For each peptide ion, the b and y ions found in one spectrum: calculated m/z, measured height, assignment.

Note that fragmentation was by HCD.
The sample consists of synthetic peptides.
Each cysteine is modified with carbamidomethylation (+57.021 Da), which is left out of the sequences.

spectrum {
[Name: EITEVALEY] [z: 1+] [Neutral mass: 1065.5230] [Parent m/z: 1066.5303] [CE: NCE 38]
Peak | m/z (Th) | Abund | annotation
:--- | :--- | :--- | :---
1 | 182.0812 | 8 | y1
2 | 243.1339 | 100 | b2
3 | 311.1237 | 3 | y2
4 | 344.1816 | 61 | b3
5 | 473.2242 | 55 | b4
6 | 572.2926 | 14 | b5
7 | 643.3297 | 6 | b6
}

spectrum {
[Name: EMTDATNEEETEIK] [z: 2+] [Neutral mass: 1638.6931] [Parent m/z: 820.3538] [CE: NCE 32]
Peak | m/z (Th) | Abund | annotation
:--- | :--- | :--- | :---
1 | 147.1128 | 35 | y1
2 | 260.1969 | 39 | y2
3 | 261.0904 | 43 | b2
4 | 362.1380 | 7 | b3
5 | 389.2395 | 13 | y3
6 | 477.1650 | 8 | b4
7 | 490.2871 | 36 | y4
8 | 546.7564 | 3 | y9^2
9 | 548.2021 | 7 | b5
10 | 619.3297 | 34 | y5
11 | 748.3723 | 39 | y6
12 | 877.4149 | 37 | y7
13 | 991.4578 | 76 | y8
14 | 1092.5055 | 100 | y9
15 | 1163.5426 | 48 | y10
16 | 1278.5696 | 47 | y11
17 | 1379.6173 | 56 | y12
}

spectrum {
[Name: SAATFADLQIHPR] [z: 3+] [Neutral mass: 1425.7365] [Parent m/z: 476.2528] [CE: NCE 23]
Peak | m/z (Th) | Abund | annotation
:--- | :--- | :--- | :---
1 | 159.0764 | 77 | b2
2 | 175.1190 | 2 | y1
3 | 205.1190 | 1 | y3^2
4 | 230.1135 | 27 | b3
5 | 261.6610 | 1 | y4^2
6 | 272.1717 | 28 | y2
7 | 325.6903 | 1 | y5^2
8 | 331.1612 | 13 | b4
9 | 382.2323 | 9 | y6^2
10 | 409.2306 | 21 | y3
11 | 439.7458 | 12 | y7^2
12 | 475.2643 | 49 | y8^2
13 | 478.2296 | 2 | b5
14 | 522.3147 | 11 | y4
15 | 548.7985 | 85 | y9^2
16 | 599.3224 | 70 | y10^2
17 | 634.8409 | 100 | y11^2
18 | 650.3733 | 8 | y5
19 | 670.3595 | 4 | y12^2
20 | 763.4573 | 4 | y6
21 | 878.4843 | 5 | y7
22 | 949.5214 | 5 | y8
23 | 1096.5898 | 1 | y9
}

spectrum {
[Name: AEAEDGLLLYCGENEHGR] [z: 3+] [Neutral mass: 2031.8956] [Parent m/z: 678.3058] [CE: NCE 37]
Peak | m/z (Th) | Abund | annotation
:--- | :--- | :--- | :---
1 | 175.1190 | 7 | y1
2 | 201.0870 | 100 | b2
3 | 232.1404 | 17 | y2
4 | 272.1241 | 15 | b3
5 | 369.1993 | 23 | y3
6 | 399.6781 | 2 | y7^2
7 | 401.1667 | 2 | b4
8 | 479.6934 | 13 | y8^2
9 | 498.2419 | 6 | y4
10 | 561.2251 | 13 | y9^2
11 | 612.2849 | 16 | y5
12 | 617.7671 | 5 | y10^2
13 | 674.3091 | 2 | y11^2
14 | 686.2991 | 2 | b7
15 | 741.3275 | 5 | y6
16 | 798.3489 | 39 | y7
17 | 901.3885 | 2 | b16^2
18 | 958.3796 | 49 | y8
19 | 1121.4429 | 55 | y9
20 | 1234.5270 | 30 | y10
21 | 1347.6110 | 12 | y11
}